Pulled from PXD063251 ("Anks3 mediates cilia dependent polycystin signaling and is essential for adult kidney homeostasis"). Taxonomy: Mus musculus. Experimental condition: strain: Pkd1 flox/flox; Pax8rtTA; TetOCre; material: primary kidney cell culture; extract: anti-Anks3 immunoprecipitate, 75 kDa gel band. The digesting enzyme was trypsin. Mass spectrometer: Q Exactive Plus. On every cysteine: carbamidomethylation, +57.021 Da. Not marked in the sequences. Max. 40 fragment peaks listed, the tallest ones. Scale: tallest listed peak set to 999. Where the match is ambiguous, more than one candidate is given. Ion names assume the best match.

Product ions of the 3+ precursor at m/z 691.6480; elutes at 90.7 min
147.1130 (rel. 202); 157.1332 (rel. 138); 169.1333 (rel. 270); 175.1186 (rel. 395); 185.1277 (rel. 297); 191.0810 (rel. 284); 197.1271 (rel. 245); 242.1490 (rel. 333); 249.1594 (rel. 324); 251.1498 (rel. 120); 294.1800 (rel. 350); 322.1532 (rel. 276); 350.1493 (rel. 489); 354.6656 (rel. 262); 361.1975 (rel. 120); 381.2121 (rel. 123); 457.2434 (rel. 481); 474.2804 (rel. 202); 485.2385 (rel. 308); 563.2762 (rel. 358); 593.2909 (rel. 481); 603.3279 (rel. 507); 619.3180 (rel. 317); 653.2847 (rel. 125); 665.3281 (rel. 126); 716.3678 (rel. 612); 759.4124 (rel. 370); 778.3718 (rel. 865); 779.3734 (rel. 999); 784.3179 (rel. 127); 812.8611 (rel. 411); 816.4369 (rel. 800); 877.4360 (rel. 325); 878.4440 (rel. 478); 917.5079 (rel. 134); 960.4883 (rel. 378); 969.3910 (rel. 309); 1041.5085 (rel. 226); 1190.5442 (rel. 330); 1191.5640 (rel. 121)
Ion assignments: y1 = 175.1186, y2 = 361.1975, y3 = 474.2804, y4 = 603.3279, b6 = 653.2847, y6 = 759.4124, b7 = 784.3179, y7 = 816.4369, y9 = 960.4883, y11 = 1190.5442
Rank 1: MAAQHNMVDDGSGGVEIWR
Chance of being right: 99%
Lower-ranked matches: none
Chemical formula: C86H133N27O29S2; Calculated monoisotopic mass: 2071.9204 Da; Explained intensity: 25%; Bond coverage: 10 of 18; Protein: Scinderin (Scin, Q60604); Location: 384-402; Organism: Mus musculus; Termini: one end was not made by the enzyme; Order not shown by the fragments: M1-N6, G11-S12, G14-V15